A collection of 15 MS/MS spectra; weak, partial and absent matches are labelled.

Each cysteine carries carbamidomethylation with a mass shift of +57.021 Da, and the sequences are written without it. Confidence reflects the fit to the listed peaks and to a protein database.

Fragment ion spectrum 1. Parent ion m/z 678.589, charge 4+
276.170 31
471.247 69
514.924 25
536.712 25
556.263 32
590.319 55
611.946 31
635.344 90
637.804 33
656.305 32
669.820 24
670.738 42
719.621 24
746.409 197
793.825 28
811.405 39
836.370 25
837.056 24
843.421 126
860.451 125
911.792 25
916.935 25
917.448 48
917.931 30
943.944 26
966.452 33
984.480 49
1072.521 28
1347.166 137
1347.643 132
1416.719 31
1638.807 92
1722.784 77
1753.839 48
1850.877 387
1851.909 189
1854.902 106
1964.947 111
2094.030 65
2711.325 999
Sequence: TESGATLTVKEDQVFPM[Oxidation]NPPKYDK
ID confidence: tentative, 60%
Other contenders: something unlisted - tentative, 40%
Fragment ions: 2711.325 p; 1850.877 b17; 1851.909 y15; 843.421 y7-H2O; 860.451 b9; 1964.947 b18; 917.448 b17-NH3++; 917.931 y15-NH3++; 916.935 b17-H2O++

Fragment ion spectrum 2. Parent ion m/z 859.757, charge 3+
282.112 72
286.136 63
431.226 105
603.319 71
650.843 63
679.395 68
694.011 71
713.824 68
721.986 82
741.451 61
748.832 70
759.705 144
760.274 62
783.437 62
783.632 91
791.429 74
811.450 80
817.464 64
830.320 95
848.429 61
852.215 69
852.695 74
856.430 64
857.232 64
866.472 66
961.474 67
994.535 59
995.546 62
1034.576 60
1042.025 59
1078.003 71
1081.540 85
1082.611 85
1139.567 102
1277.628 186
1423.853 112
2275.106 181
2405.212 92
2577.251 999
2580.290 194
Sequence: ATNESSYLSILPKTPEDIGEEQR
ID confidence: tentative, 60%
Other contenders: something unlisted - tentative, 40%
Fragment ions: 2275.106 b21; 2405.212 y21; 1081.540 y19++; 856.430 y15++; 994.535 y17++

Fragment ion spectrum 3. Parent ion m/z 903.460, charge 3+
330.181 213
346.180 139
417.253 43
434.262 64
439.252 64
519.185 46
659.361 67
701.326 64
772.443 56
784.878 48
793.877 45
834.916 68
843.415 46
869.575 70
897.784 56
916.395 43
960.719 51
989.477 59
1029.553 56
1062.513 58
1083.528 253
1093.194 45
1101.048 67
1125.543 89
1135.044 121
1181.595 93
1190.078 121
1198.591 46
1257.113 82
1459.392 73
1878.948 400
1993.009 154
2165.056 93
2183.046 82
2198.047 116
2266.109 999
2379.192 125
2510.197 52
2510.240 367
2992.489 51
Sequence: VVMITGDNPLTACHVAQELHFIDK
ID confidence: good, 90%
Modifications: only the fixed ones
Calculated mass: 2707.3462 Da
Fragment ions: 2266.109 y20; 1878.948 y16; 1083.528 y9-NH3; 330.181 b3; 1993.009 y17; 346.180 int(MIT); 2379.192 y21; 1190.078 y21++; 1181.595 y21-NH3++; 2165.056 y19; 834.916 y14++; 659.361 y5; 1029.553 y8; 772.443 y6; 897.784 p-NH3+++; 2510.197 y22

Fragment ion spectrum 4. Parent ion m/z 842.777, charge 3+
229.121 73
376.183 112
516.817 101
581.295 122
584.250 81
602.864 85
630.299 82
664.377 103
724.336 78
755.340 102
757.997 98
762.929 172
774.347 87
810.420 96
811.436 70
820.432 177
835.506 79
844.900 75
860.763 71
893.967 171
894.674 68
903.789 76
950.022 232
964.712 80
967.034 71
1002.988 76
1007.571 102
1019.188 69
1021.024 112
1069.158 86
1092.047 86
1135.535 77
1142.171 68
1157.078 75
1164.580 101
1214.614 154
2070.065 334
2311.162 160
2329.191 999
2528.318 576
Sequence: VVEEGNLFDPVRPSLGSELEALR
ID confidence: tentative, 60%
Other contenders: something unlisted - tentative, 40%
Fragment ions: 2070.065 y19; 950.022 y17++; 2311.162 y21-NH3; 664.377 y12++; 1164.580 y21++; 811.436 y15-NH3++

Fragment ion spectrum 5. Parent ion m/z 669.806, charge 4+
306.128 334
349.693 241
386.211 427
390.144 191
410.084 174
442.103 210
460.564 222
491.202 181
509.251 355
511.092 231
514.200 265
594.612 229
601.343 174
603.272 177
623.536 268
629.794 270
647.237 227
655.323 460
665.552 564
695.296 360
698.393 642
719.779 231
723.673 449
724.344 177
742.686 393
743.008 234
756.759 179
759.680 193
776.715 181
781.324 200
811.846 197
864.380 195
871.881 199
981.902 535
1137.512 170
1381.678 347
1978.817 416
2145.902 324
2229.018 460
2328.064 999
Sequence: EGYTGLRCEACAPGHFGDPSKPGGR
ID confidence: good, 90%
Modifications: only the fixed ones
Calculated mass: 2675.1969 Da
Fragment ions: 698.393 y7; 665.552 p-NH3++++; 723.673 y20+++; 386.211 y4; 1978.817 b18; 742.686 y21+++; 509.251 y10++; 2145.902 b20-NH3; 460.564 y14+++; 603.272 b6-H2O; 601.343 y6; 1137.512 b10

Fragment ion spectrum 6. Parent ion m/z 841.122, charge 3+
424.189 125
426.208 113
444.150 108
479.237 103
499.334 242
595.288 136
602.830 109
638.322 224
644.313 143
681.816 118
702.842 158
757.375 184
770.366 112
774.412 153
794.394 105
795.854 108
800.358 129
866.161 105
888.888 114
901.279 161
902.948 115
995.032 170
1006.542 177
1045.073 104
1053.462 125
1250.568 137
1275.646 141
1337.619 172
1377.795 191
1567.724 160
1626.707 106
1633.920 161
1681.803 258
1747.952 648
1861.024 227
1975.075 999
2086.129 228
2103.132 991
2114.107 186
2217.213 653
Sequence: AAYLQNLNSADLLKALCYPRVK
ID confidence: good, 90%
Modifications: only the fixed ones
Calculated mass: 2520.3523 Da
Fragment ions: 1975.075 y17; 2103.132 y18; 1747.952 y15; 499.334 y4; 1861.024 y16; 1006.542 y8; 1633.920 y14; 774.412 b7

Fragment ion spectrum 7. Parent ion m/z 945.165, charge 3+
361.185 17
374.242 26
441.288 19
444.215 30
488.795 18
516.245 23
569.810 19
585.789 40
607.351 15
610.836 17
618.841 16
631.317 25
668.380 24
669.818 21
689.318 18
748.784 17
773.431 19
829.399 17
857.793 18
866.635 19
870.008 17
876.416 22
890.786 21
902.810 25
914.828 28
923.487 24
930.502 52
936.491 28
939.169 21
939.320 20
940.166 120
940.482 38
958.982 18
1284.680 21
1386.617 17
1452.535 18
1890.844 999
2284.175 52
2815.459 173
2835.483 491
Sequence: QHVGKGVVNFAVVITDGHVTGSPCGGIK
ID confidence: good, 90%
Modifications: only the fixed ones
Calculated mass: 2832.4705 Da
Fragment ions: 2284.175 y23; 374.242 y4; 631.317 y6; 668.380 b13++; 876.416 y9; 939.169 p-H2O+++; 1284.680 y26++; 618.841 b12++

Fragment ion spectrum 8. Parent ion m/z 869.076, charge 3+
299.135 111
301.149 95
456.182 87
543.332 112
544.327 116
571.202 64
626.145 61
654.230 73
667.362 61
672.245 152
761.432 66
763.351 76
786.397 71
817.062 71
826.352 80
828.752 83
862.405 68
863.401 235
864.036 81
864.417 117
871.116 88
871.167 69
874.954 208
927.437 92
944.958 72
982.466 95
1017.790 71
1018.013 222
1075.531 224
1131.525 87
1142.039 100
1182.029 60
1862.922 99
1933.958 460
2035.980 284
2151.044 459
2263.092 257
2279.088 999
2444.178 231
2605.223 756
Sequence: YYEDTADEYRDQEGTLLPLWK
ID confidence: good, 90%
Modifications: none
Calculated mass: 2604.2020 Da
Fragment ions: 2279.088 y19; 2605.223 p; 1933.958 y16; 863.401 p-NH3+++; 1075.531 y18++; 1018.013 y17++; 672.245 b5; 543.332 y4; 299.135 a2; 1862.922 y15; 456.182 b3; 1131.525 y19-NH3++; 654.230 b5-H2O; 571.202 b4

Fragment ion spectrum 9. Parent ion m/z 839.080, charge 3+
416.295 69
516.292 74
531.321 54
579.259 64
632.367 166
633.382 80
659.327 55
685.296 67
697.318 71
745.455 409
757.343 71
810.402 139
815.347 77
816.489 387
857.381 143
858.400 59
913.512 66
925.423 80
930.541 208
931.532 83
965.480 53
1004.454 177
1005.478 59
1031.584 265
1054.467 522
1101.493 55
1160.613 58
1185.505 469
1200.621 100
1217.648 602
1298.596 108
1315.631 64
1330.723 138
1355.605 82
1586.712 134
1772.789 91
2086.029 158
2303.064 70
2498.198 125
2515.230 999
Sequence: SEITHELDEMIGETNALTDIKR
ID confidence: firm, 99%
Modifications: none
Calculated mass: 2514.2272 Da
Fragment ions: 2515.230 p; 1217.648 y11; 1054.467 b9; 1185.505 b10; 745.455 y6; 816.489 y7; 1031.584 y9; 930.541 y8; 632.367 y5; 810.402 b7; 1330.723 y12; 1298.596 b11; 1200.621 y11-NH3; 1355.605 b12; 925.423 b8; 516.292 y9++; 697.318 b6; 416.295 y3; 913.512 y8-NH3; 1160.613 y10; 531.321 y4; 965.480 y17-H2O++

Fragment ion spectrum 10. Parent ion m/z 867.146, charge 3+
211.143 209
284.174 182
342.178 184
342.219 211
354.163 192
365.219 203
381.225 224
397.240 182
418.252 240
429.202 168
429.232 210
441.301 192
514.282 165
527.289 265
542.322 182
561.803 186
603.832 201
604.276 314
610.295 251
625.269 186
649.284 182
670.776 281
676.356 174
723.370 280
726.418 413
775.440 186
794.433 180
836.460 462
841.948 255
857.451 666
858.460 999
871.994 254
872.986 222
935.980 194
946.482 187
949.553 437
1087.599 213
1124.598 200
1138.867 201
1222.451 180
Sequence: LPAFSPLMPPAVISQTLLLDNPHK
ID confidence: good, 90%
Modifications: none
Calculated mass: 2598.4244 Da
Fragment ions: 857.451 b8; 836.460 y7; 949.553 y8; 726.418 b7; 723.370 y6; 871.994 y16++; 610.295 y5; 381.225 y3; 211.143 b2; 365.219 int(PPAV); 284.174 y2

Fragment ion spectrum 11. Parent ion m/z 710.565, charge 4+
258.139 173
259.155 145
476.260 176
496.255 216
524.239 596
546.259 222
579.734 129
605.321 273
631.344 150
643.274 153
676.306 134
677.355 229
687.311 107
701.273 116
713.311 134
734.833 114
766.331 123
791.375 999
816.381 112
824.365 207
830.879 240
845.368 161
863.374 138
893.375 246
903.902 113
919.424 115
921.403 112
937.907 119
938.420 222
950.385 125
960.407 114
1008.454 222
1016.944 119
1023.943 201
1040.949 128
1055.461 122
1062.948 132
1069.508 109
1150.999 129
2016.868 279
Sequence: HGESLWNQENRFCGWFDAELSEK
ID confidence: tentative, 60%
Other contenders: something unlisted - tentative, 40%
Fragment ions: 791.375 y7; 524.239 b5; 605.321 y5; 1008.454 y16++; 824.365 b7; 676.306 b11++; 921.403 y8-NH3

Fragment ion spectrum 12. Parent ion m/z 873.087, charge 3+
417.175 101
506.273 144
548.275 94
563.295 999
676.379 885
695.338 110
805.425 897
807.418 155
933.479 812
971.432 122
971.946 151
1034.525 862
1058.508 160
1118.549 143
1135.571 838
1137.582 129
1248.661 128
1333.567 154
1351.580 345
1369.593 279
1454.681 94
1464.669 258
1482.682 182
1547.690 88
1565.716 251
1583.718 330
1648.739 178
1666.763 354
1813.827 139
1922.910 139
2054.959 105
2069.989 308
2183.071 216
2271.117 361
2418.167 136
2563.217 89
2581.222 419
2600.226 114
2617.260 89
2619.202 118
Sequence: EAFSLFDKDGDGSITTQELGTVMR
ID confidence: good, 90%
Modifications: none
Calculated mass: 2616.2377 Da
Fragment ions: 563.295 y5; 805.425 y7; 676.379 y6; 1034.525 y9; 1135.571 y10; 933.479 y8; 1666.763 b16-H2O; 1351.580 b13-H2O; 1583.718 b15; 2069.989 y19; 1369.593 b13; 1464.669 b14-H2O; 1565.716 b15-H2O; 2183.071 y20; 1482.682 b14; 506.273 y4; 1118.549 y10-NH3; 1922.910 y18; 1248.661 y11; 971.432 b18++; 695.338 b6; 2054.959 b19; 417.175 b4-H2O; 1454.681 a14; 548.275 b5

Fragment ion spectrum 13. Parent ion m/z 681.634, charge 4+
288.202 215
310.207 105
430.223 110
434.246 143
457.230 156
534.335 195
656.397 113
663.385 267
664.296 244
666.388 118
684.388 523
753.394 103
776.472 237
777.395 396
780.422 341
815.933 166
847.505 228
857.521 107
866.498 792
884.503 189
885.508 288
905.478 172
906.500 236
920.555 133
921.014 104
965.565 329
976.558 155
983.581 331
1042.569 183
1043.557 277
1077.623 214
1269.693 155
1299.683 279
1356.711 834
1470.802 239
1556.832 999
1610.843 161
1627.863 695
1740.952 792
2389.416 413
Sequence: KVDIEVLSVLASLGASVHKICTDIR
ID confidence: good, 90%
Modifications: only the fixed ones
Calculated mass: 2722.5051 Da
Fragment ions: 1556.832 y14; 1356.711 y12; 1740.952 y16; 866.498 b8-H2O; 1627.863 y15; 684.388 b6; 777.395 y6; 983.581 b9; 965.565 b9-H2O; 1299.683 y11; 664.296 y5; 288.202 y2; 884.503 b8; 905.478 y7; 1610.843 y15-NH3; 457.230 int(VDIE); 434.246 b8-NH3++; 666.388 b6-H2O; 656.397 a6

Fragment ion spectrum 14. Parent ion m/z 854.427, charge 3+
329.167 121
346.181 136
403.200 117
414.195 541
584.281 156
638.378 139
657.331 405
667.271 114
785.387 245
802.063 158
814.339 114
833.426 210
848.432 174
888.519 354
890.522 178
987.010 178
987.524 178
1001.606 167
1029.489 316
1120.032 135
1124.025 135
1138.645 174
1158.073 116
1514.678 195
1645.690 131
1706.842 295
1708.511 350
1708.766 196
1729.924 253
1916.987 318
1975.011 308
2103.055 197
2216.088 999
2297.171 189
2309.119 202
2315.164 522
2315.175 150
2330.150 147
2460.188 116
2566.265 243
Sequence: M[Oxidation]VVNEGADGGQSVYHIHLHVLGGR
ID confidence: good, 90%
Modifications: oxidation on M1
Calculated mass: 2560.2605 Da
Fragment ions: 2216.088 y21; 2315.164 y22; 888.519 y8; 1729.924 y16; 2297.171 y22-H2O; 987.010 y19++; 848.432 p-H2O+++; 1138.645 y10; 1001.606 y9; 2330.150 b22; 638.378 y6; 346.181 b3; 1158.073 y22++; 814.339 b8-H2O

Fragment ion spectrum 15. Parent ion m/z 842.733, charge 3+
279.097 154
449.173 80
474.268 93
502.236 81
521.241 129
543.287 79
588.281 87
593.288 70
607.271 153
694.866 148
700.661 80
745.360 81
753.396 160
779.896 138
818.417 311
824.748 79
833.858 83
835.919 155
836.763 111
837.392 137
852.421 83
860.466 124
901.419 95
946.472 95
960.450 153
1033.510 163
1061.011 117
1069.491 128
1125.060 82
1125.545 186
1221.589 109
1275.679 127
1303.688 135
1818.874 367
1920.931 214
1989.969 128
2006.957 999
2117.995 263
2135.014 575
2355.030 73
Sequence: DYIQSTMETEKDPQCLLDLAR
ID confidence: good, 90%
Modifications: only the fixed ones
Calculated mass: 2525.1778 Da
Fragment ions: 2006.957 y17; 2135.014 y18; 1818.874 y15; 2117.995 y18-NH3; 835.919 y14-NH3++; 279.097 b2; 960.450 y16++; 607.271 b5; 779.896 y13++; 860.466 y7; 901.419 y15-NH3++; 474.268 y4; 833.858 b14++; 502.236 b4-H2O; 543.287 y9++

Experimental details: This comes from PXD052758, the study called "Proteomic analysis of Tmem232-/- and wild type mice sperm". Sample source (organism): Mus musculus. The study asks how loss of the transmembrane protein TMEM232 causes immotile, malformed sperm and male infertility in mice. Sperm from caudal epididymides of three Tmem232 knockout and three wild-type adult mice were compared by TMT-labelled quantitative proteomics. enzyme=trypsin. The measurements were made on timsTOF Pro. Where isotope peaks gave a fragment's charge, it was converted to its singly charged m/z.